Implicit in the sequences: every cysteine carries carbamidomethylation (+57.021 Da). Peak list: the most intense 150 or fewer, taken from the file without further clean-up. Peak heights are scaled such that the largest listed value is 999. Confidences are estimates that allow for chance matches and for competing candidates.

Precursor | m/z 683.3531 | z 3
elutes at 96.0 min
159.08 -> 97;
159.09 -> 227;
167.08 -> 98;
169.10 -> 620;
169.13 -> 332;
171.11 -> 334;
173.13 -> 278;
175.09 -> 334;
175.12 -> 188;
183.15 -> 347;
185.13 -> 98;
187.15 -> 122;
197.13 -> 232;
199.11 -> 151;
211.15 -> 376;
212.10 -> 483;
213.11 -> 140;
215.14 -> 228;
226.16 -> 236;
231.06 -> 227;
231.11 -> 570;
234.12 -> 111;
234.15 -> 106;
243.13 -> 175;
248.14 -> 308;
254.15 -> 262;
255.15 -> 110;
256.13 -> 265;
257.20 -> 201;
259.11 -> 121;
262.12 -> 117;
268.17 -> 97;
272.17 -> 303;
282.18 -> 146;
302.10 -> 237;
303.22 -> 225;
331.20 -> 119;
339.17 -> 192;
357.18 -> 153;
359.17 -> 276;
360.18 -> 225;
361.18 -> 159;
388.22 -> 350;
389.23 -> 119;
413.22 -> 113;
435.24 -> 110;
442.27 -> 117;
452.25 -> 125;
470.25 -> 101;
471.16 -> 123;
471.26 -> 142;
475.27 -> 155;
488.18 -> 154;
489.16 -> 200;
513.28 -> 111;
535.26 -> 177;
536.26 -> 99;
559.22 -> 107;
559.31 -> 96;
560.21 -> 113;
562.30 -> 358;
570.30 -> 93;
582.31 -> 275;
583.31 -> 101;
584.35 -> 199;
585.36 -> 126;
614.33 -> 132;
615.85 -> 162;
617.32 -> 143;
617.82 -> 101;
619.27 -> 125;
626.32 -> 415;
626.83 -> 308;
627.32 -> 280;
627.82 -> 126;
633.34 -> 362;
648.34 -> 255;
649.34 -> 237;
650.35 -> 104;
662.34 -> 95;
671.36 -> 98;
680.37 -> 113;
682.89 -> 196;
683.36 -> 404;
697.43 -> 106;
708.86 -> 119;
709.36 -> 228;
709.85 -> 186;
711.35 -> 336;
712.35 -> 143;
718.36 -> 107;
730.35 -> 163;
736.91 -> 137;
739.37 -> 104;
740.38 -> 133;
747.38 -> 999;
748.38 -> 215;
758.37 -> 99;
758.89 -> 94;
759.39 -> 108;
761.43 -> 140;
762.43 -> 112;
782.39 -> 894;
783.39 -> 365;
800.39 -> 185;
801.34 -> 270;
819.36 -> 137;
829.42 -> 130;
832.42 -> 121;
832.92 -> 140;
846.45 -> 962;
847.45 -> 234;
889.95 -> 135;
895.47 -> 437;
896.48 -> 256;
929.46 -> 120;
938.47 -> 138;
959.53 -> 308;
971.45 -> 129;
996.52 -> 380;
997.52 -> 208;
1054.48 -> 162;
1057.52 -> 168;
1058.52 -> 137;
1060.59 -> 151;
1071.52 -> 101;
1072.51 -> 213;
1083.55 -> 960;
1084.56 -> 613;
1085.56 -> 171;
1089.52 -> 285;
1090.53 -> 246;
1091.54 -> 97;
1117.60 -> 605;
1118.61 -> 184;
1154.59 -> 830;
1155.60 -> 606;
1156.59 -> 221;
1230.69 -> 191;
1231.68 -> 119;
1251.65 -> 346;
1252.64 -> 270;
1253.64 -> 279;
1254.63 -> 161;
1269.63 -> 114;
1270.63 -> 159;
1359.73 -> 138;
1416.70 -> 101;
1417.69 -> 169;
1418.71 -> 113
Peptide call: QFNDALELGTIVNASGDRK
Probability: 0.99
Monoisotopic mass: 2047.0334 Da | Error: +2.0 ppm | Cleavages seen: 12 of 18 | Precursor neutral mass: 2047.037 Da
Interpreted peaks:
y2	303.22
y4	475.27
y5	562.30
y6	633.34
y7	747.38
y8	846.45
y9	959.53
y10	1060.59
y11	1117.60
y11^2	559.31
y12	1230.69
y12^2	615.85
y13	1359.73
y13^2	680.37
y14^2	736.91
b10	1089.52
y7-17	730.35
y8-17	829.42
y9-18^2	471.26
y13-18^2	671.36
b2-17	259.11
b4-17	488.18
b5-17	559.22
b7-17	801.34
b9-17	971.45
b10-18	1071.52
b10-17	1072.51
a2	248.14
y7 M+1	748.38
y8 M+1	847.45
b10 M+1	1090.53
b10 M+2	1091.54
y11 M+1	1118.61
y12 M+1	1231.68

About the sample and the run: Sample organism: Bombyx mori. Experimental condition: material: whole animal; time: egg, freshly laid (white); stage: egg. Digestion enzyme: trypsin. Run on Orbitrap Exploris 480, fragmented with HCD.